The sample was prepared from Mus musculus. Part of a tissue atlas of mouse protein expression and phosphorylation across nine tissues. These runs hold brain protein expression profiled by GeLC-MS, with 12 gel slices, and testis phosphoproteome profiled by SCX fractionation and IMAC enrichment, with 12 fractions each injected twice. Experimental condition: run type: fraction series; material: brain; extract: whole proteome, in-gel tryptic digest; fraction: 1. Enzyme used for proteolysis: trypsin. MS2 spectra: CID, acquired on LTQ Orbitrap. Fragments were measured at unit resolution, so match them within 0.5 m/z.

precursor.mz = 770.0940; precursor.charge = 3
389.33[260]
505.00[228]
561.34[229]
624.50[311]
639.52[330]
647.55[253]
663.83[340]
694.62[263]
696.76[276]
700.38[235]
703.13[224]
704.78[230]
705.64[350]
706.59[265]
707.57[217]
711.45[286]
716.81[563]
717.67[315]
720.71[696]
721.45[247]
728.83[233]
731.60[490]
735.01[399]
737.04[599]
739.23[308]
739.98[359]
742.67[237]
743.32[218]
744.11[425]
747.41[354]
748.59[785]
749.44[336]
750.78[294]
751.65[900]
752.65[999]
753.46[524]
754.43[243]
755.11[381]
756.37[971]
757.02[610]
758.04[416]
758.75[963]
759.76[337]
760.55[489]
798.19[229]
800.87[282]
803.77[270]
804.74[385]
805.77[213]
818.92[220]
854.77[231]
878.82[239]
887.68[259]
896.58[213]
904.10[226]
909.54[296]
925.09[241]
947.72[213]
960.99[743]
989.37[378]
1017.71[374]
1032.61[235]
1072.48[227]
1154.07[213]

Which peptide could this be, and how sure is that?
IM[Oxidation]AQHQAVLLATQSAQVLLEK
Assignment confidence: 0.99
Alternatives: none found

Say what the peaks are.
* 960.99 = b18^2
* 757.02 = y14^2
* 755.11 = b14^2
* 989.37 = y18^2
* 711.45 = b13^2 or y6-H2O
* 389.33 = y3
* 887.68 = y8
* 647.55 = b12^2
* 925.09 = y17^2
* 854.77 = b16^2
* 561.34 = b10^2
* 505.00 = b9^2
* 904.10 = b17^2

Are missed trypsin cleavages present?
Zero.

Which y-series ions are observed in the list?
y3, y8, y14, y17 and y18.